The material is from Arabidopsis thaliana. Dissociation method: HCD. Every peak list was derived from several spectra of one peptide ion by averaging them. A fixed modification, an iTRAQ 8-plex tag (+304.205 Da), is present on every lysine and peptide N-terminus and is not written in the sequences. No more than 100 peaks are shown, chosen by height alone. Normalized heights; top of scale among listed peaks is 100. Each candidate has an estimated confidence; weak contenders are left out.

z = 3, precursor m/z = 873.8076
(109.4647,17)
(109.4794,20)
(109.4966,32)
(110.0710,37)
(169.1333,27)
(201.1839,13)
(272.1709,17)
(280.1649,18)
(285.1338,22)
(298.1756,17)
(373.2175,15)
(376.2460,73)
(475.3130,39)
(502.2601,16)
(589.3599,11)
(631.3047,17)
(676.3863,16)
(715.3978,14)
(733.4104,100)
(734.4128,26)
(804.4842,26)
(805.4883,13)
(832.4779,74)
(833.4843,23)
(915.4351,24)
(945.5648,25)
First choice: AVGGSGVLVSPVTYIFHEETPR
Match confidence: 99%
Molecular formula: C112[13C]7H187N30[15N]O35
Calculated monoisotopic mass: 2618.4011 Da
Matched intensity: 85%
Source protein: ATP phosphoribosyltransferase 2, chloroplastic (HISN1B, Q8GSJ1)
Protein positions: 382-403
Species: Arabidopsis thaliana
Order not shown by the fragments: V9-I15, F16-H17, P21-R22
Marked peaks: 110.0710 [immonium H], 272.1709 [y2], 280.1649 [internal-PVT-H2O], 285.1338 [internal-FH], 298.1756 [internal-PVT], 373.2175 [y3], 376.2460 [b1], 475.3130 [b2], 502.2601 [y4], 589.3599 [b4], 631.3047 [y5], 676.3863 [b5], 715.3978 [b6-H2O], 733.4104 [b6], 734.4128 [b6 isotope], 804.4842 [a7], 805.4883 [a7 isotope], 832.4779 [b7], 833.4843 [b7 isotope], 915.4351 [y7], 945.5648 [b8]